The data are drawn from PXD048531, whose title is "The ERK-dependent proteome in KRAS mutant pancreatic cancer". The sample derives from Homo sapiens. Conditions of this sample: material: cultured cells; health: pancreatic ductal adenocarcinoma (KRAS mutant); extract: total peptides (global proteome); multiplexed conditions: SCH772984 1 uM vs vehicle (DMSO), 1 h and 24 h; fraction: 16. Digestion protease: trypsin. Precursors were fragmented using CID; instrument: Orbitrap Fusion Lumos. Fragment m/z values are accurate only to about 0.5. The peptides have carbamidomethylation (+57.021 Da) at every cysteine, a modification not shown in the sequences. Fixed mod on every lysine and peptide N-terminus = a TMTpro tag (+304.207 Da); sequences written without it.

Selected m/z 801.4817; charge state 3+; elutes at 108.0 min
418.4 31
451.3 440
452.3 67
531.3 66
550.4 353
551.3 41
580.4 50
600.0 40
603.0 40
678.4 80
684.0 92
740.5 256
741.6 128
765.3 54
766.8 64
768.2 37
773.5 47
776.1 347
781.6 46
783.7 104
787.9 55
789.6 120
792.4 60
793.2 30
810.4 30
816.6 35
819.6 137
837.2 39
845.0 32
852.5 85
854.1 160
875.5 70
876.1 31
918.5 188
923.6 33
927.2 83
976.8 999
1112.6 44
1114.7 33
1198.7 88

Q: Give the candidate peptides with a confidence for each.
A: {"LLPLPSCLPALASSQVK": 0.99}

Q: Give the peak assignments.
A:
418.4,b1
451.3,y1
452.3,y1 iso1
531.3,b2
550.4,y2
551.3,y2 iso1
600.0,b8++
603.0,y9++
678.4,y3
684.0,b10++
740.5,b11++
765.3,y4
776.1,b12++
819.6,b13++
852.5,y5
854.1,b14-H2O++
918.5,b15-H2O++ or b15-NH3++
923.6,y6
927.2,b15++
976.8,b16++
1198.7,b8

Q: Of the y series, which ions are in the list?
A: y1, y2, y3, y4, y5, y6 and y9.

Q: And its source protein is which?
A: R3H domain-containing protein 4 (R3HDM4, Q96D70), residues 23 to 39.

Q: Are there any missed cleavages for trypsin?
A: The peptide contains none.

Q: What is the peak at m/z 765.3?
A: m/z 765.3 is y4: the last 4 residues (SQVK), charge 1+.